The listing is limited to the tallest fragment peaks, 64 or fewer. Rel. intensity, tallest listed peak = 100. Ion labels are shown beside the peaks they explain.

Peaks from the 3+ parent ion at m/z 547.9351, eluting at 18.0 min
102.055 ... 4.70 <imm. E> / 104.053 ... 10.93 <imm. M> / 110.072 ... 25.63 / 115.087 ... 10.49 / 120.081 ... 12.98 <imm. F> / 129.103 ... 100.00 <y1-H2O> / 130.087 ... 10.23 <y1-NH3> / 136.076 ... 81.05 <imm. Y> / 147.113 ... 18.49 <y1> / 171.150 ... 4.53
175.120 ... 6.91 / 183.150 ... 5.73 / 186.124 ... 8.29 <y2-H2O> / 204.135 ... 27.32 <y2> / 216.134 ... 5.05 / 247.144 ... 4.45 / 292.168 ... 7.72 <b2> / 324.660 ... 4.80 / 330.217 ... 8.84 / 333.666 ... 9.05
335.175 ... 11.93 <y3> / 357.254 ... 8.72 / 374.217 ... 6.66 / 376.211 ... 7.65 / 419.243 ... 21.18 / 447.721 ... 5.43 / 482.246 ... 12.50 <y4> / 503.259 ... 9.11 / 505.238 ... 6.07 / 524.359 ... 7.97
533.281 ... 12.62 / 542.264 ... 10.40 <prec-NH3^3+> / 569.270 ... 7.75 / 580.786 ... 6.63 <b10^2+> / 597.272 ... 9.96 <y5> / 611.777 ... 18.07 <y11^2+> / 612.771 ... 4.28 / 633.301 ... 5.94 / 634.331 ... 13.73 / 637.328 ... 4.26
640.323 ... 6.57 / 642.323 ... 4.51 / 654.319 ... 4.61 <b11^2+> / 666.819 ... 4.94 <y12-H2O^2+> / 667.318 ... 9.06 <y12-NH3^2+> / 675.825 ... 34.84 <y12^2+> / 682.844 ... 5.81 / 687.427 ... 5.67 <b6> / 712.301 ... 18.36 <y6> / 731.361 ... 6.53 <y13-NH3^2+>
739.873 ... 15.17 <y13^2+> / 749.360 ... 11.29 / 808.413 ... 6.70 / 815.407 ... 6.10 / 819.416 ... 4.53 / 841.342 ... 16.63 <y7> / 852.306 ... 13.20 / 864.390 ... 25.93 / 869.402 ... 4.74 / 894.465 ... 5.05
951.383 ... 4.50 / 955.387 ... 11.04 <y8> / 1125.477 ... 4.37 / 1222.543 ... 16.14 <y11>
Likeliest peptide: YKKPGLNEDDFMGK
Posterior probability: 90%
Not ruled out: none close
Molecular formula: C73H112N18O23S
Monoisotopic mass: 1640.7868 Da
Explained intensity: 61%
From protein: Thioredoxin reductase (trxB, Q6LYN1)
Taxon: Methanococcus maripaludis
Precursor neutral mass: 1640.783 Da

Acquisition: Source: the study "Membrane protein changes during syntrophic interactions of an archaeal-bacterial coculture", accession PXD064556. The study's record names Nitratidesulfovibrio vulgaris str. Hildenborough and Methanococcus maripaludis S2. Recorded for this sample: material: whole cells; medium: CCMA medium, anaerobic, 37 °C; time: stationary phase. The protease here was trypsin. Data were collected with HCD fragmentation on Orbitrap Exploris 480.